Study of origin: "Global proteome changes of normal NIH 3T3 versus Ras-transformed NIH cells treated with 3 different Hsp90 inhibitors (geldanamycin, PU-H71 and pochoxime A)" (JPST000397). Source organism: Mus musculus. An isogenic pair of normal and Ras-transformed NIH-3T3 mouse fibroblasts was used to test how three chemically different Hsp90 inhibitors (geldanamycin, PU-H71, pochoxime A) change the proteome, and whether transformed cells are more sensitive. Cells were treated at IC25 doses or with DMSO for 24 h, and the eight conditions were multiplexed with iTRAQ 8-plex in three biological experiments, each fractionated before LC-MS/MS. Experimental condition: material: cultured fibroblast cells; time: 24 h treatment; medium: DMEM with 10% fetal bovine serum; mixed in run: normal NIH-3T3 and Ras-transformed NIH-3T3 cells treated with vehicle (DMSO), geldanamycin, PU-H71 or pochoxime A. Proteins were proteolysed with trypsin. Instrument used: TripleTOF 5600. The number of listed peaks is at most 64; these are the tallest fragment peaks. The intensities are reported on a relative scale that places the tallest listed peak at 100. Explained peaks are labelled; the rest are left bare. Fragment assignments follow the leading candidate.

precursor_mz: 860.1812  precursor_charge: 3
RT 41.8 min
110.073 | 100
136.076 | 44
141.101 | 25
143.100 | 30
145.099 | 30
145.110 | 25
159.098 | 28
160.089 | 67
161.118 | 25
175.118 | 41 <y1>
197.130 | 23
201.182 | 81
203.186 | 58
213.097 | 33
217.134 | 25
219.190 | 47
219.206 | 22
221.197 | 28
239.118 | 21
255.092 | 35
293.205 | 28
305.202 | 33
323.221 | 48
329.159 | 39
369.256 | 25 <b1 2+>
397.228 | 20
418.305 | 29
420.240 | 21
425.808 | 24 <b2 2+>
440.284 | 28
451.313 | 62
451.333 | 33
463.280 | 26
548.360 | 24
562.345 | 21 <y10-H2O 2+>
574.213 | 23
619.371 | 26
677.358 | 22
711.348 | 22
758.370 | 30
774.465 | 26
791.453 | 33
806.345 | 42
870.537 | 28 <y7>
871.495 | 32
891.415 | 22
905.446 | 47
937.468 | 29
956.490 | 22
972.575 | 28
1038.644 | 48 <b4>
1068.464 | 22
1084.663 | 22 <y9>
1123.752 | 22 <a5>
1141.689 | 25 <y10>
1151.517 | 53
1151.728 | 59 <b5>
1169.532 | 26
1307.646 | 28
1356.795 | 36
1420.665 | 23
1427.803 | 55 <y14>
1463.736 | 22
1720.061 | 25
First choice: (+304.21)-K(+304.21)LGMIAGGTGITPMLQLIR
ID confidence: fairly high
Calculated monoisotopic mass: 2577.5324 Da; Mass error: -4.1 ppm; Intensity explained: 17%; Backbone bonds with an ion: 8 of 18; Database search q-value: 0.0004; Species: Mus musculus; Observed mass: 2577.522 Da; Stretches of unproven order: G3-M4, A6-T9, I11-T12, P13-I18